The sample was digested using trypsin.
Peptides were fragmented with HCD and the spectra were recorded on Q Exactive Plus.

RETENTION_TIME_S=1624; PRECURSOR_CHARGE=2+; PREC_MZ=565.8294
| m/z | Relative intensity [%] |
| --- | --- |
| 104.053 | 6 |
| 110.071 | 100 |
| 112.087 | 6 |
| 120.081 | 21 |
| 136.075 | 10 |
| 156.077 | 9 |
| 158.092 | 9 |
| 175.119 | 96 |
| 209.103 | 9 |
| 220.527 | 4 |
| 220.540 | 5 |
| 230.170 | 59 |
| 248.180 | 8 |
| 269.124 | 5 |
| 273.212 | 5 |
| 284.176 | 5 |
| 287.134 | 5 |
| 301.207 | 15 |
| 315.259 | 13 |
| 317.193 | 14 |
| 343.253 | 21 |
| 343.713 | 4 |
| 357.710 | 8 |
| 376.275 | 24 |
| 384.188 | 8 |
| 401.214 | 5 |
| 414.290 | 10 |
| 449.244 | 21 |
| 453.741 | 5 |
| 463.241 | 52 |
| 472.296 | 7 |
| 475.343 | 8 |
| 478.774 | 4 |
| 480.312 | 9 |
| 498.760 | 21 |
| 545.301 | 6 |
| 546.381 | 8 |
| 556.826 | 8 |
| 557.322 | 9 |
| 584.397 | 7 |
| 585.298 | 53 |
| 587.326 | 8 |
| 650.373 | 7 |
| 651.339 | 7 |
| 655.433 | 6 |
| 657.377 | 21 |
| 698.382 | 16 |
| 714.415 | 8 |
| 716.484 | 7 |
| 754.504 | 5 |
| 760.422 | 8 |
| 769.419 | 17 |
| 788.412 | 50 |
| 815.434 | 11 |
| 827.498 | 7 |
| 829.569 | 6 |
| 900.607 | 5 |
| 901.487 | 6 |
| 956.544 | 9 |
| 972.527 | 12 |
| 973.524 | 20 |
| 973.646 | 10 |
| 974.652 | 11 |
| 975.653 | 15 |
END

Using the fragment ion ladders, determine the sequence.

The neutral mass is 1129.644 Da for the 2+ precursor at m/z 565.8294.

y series from the C-terminal end, starting value H2O + H+ (19.018):
y1 175.119: +156.101 = R
y 651.339: +476.220 = an unassigned stretch
y 788.412: +137.073 = H
How far from the last y ion to MH+? 342.24 = L/I with the terminal +229.16

Series: b; read from: N-terminus; start: a proton (1.007):
b1 343.253: +342.246 = L/I with the terminal +229.16
b2 480.312: +137.059 = H
b4 714.415: +234.103 = a gap (could be A + Y, or F + S, or H + P, in either order)
b5 827.498: +113.083 = L/I
b6 956.544: +129.046 = E
Step from the final b ion to the whole peptide (MH+ - H2O): 156.10 = R

These steps get as far as [TMT6plex]-LH(234.103 Da)LER, leaving the gaps open. Mass does not tell L from I, so L stands for either.

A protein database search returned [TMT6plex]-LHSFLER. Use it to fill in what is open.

- SF: calculated 234.100, observed 234.103
The peptide's calculated mass is 1129.645 Da.

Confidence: 0.90
What each peak is: y(1) 175.119; y(5) 651.339; y(6) 788.412; b(1) 343.253; b(2) 480.312; b(4) 714.415; b(4) 2+ 357.710; b(5) 827.498; b(6) 956.544; b(6) 2+ 478.774; y(1)-NH3 158.092; y(2)-NH3 287.134; a(1) 315.259; precursor-H2O 2+ 556.826; precursor-NH3 2+ 557.322; imm H 110.071; imm R-NH3 112.087; imm F 120.081; whole tag 230.170
Likely also present: [TMT6plex]-LEQGMHALPSPER, charge 3, m/z 565.30; its peaks: y(3) 401.214; b(2) 472.296; y(5) 585.298; b(4) 657.377; y(6) 698.382; y(7) 769.419